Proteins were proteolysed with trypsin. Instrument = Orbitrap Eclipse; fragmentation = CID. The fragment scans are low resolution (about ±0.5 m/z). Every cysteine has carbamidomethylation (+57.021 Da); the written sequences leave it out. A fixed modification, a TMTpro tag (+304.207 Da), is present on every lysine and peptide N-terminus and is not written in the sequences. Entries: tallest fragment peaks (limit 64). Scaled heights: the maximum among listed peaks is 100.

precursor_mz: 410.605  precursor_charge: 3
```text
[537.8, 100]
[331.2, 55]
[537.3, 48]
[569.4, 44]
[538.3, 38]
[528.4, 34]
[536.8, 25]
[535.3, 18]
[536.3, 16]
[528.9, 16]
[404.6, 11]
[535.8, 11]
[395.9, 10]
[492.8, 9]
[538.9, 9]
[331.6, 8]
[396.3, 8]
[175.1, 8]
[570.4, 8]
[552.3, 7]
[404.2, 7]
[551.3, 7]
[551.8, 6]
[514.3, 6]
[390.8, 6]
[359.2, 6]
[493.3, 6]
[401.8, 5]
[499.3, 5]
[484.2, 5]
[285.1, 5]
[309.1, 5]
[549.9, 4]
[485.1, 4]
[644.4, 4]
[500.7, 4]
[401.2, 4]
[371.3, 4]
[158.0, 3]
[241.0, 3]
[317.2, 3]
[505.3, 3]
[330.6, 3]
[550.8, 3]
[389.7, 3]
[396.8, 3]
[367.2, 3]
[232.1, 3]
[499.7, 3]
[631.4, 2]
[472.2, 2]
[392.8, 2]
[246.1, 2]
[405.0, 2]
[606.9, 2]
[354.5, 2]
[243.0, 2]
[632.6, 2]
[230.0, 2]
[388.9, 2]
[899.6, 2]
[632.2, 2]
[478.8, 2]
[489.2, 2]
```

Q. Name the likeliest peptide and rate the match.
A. VTRPLLAR
Confidence: very strong
Next best: none

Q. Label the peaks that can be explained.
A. b3²⁺ = 331.2, y5 = 569.4, b7²⁺ = 528.4, b6²⁺ = 492.8, y1 = 175.1, y5 M+1 = 570.4, b1 = 404.2, y3 = 359.2, y5²⁺ = 285.1, b3-NH3 = 644.4, b2 = 505.3, y4 = 472.2, y2 = 246.1

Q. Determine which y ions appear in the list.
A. y1, y2, y3, y4 and y5.